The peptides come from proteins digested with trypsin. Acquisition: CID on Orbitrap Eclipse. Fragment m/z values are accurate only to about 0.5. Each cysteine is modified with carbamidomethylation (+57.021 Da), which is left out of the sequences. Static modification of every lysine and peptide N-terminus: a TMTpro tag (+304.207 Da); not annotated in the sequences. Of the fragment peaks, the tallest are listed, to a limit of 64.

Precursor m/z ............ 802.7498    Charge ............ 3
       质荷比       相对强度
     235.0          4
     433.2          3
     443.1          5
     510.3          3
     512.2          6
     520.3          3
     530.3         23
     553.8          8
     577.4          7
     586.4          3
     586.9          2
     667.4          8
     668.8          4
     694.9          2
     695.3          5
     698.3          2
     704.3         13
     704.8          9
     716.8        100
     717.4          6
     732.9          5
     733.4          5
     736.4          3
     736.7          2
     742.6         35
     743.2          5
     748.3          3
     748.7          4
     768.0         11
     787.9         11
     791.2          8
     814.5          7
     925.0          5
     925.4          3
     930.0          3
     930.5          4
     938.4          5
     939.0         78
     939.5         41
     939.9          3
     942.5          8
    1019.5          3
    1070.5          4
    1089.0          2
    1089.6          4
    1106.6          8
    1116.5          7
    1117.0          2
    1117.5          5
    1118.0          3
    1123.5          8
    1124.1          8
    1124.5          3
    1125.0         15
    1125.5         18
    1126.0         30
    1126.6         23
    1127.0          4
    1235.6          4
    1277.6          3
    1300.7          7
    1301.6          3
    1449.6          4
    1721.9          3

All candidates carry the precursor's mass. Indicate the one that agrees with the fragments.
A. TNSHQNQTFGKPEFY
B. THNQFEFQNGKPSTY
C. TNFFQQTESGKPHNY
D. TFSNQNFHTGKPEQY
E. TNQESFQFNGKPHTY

(C)
b and y ions matched: 2 for A, 3 for B, 16 for C, 1 for D and 2 for E.

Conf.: confident, 99%
Assigned peaks: 433.2 is y3, 510.3 is y6(2+), 512.2 is y4-H2O, 520.3 is b2, 530.3 is y4, 553.8 is y7(2+), 577.4 is b7-H2O(2+), 586.4 is b7(2+), 667.4 is b3, 704.3 is b13(3+), 732.9 is y10(2+), 742.6 is b14(3+), 787.9 is y11-H2O(2+), 814.5 is b4, 925.4 is b5-NH3, 930.0 is b11-H2O(2+), 939.0 is b11(2+), 942.5 is b5, 1019.5 is y6, 1070.5 is b6, 1089.6 is y7-NH3, 1106.6 is y7, 1235.6 is y8, 1300.7 is b8, 1301.6 is b8 M+1, 1721.9 is y12-H2O